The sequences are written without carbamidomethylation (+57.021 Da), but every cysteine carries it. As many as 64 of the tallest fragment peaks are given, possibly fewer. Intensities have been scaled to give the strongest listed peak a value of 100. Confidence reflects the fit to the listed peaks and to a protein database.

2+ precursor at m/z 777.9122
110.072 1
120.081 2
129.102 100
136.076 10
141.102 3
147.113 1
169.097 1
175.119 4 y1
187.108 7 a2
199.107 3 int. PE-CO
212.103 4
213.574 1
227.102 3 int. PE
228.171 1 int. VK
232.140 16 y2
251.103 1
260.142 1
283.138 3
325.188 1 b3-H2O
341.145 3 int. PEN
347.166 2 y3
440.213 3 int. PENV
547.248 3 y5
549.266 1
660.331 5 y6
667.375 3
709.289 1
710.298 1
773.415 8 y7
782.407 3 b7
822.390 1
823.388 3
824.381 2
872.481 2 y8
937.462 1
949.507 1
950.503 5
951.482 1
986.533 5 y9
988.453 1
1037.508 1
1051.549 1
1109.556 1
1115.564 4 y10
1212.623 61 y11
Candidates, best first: {"DVKPENVLLAEDGR": "99%"}
Modified residues: none | Monoisotopic mass: 1553.8049 Da | Bond coverage: 10 of 13 | Residues whose order the peaks leave open: D1-K3, A10-E11

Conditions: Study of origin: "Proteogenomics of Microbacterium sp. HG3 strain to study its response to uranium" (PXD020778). Species sampled: Microbacterium sp. Proteins were separated by SDS-PAGE, gel bands were excised and digested with trypsin, and peptides were analysed by nanoLC-MS/MS with a 180-min gradient on a Q Exactive HF. Sample conditions: strain: HG3. The digesting enzyme was trypsin. MS instrument: Q Exactive HF.